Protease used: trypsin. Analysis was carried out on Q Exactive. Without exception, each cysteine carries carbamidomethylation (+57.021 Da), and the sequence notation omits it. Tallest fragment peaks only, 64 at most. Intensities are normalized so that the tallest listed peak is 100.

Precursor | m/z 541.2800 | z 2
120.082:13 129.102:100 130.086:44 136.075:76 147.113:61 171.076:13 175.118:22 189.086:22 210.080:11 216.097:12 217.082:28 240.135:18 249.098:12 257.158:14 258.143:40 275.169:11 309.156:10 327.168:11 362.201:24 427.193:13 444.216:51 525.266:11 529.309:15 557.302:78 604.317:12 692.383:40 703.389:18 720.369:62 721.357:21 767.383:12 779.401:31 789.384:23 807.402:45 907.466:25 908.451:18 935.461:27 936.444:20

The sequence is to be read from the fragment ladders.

Converting the precursor at m/z 541.2800 (2+) to neutral mass gives 1080.545 Da.

Stepping through the y ions from the C-terminus, beginning from water plus a proton (19.018):
y1 147.113: +128.095 = K
y2 275.169: +128.056 = Q
y3 362.201: +87.032 = S
y4 525.266: +163.065 = Y
y6 767.383: +242.117 = possibly E + L/I, or N + Q
Whole peptide (MH+) minus the last y ion: 314.17 = possibly K + W

We read the b series from the N-terminus, starting from a proton (1.007):
b 444.216: +443.209 = a gap, left open
b 557.302: +113.086 = L/I
b 720.369: +163.067 = Y
b 807.402: +87.033 = S
b 935.461: +128.059 = Q
How far from the last b ion to MH+ minus water? 128.08 = K

From b 444.216, y 767.383 and the neutral mass: 129.04 = E

The steps fix [314.17]ELYSQK, where a mass stands for residues that they leave open. Read L as L or I.

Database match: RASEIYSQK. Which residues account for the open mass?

The gap of 314.17 is RAS, calculated 314.170.
Whole peptide: calculated 1080.556 Da, measured 1080.545.

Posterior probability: 90%
Peak identities:
129.102 y1-H2O
130.086 y1-NH3
136.075 imm Y
147.113 y1
189.086 int SE-CO
216.097 int SQ
217.082 int SE
257.158 y2-H2O
258.143 y2-NH3
275.169 y2
362.201 y3
427.193 b4-NH3
444.216 b4
525.266 y4
529.309 a5
557.302 b5
720.369 b6
767.383 y6
779.401 a7
789.384 b7-H2O
807.402 b7
907.466 y8-H2O
908.451 y8-NH3
935.461 b8